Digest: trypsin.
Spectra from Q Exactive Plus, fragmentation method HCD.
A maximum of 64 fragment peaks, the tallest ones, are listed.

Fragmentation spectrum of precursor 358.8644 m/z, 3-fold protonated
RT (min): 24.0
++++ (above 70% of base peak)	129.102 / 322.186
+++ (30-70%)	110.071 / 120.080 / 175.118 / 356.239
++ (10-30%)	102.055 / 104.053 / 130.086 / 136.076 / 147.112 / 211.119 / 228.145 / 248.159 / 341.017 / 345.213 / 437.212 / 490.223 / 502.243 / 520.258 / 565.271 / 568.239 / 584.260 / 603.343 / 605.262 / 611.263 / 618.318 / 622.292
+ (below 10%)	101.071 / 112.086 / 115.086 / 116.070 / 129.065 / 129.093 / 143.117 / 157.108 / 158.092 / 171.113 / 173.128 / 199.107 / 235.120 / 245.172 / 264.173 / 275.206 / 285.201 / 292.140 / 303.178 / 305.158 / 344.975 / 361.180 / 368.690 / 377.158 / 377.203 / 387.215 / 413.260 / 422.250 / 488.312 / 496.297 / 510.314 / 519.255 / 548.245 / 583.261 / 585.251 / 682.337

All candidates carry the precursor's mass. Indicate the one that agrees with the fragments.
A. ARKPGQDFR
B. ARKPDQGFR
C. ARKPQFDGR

Best fit: A
The counts of b and y ions that match are 9 for A, 6 for B and 4 for C.

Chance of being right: 99%
Matched peaks: Q immonium (101.071); R-NH3 immonium (112.086); F immonium (120.080); y1-H2O (157.108); y1-NH3 (158.092); y1 (175.118); b2-NH3 (211.119); b2 (228.145); int RK (285.201); y2-NH3 (305.158); y2 (322.186); b3 (356.239); b7-NH3^2 (368.690); b7^2 (377.203); y3 (437.212); b5 (510.314); y4-NH3 (548.245); y4 (565.271); y5-NH3 (605.262); y5 (622.292)